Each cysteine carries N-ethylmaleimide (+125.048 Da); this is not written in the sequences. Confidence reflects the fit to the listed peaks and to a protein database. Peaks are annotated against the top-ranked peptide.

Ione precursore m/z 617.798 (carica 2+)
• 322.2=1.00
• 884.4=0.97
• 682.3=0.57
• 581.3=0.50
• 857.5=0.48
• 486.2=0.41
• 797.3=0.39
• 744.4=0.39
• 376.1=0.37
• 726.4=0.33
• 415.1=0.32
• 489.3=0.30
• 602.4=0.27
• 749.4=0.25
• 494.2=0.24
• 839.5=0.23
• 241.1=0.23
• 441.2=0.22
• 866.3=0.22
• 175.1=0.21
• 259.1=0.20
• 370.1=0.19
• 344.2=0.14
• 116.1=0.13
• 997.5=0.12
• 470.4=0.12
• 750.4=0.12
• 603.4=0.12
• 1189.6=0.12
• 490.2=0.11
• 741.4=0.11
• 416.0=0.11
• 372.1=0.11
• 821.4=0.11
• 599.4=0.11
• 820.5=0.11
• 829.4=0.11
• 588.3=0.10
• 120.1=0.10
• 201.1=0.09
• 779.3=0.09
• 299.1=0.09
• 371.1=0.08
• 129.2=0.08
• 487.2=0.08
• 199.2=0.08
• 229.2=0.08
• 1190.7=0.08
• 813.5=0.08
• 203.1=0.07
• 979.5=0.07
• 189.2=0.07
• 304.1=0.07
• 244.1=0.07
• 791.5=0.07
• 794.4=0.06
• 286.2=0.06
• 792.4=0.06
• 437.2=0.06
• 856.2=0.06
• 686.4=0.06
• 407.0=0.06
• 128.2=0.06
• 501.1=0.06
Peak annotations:
ion	m/z
b4	486.2
y4	376.1
b3	415.1
y5	489.3
y6	602.4
y7	749.4
y1	175.1
b2	344.2
y7 isotope	750.4
y6 isotope	603.4
y5 isotope	490.2
b3 isotope	416.0
y8	820.5
imm F	120.1
a1	201.1
b4 isotope	487.2
y9-18(2+)	437.2
Sequence: CDAAFIIGSGR, 99%
Modified residues: only the fixed ones
Molecular formula: C53H83N15O17S
Calculated mass: 1233.5812 Da
Organism: Homo sapiens
Precursor neutral mass: 1233.581 Da

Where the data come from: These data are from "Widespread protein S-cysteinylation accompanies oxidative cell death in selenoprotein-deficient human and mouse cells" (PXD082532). The study's record names Homo sapiens and Mus musculus. Experimental condition: extract: in-gel tryptic digest. enzyme=trypsin. The fragmentation method was HCD, and the measurements were made on Orbitrap Fusion Lumos. Fragment m/z values are accurate only to about 0.5.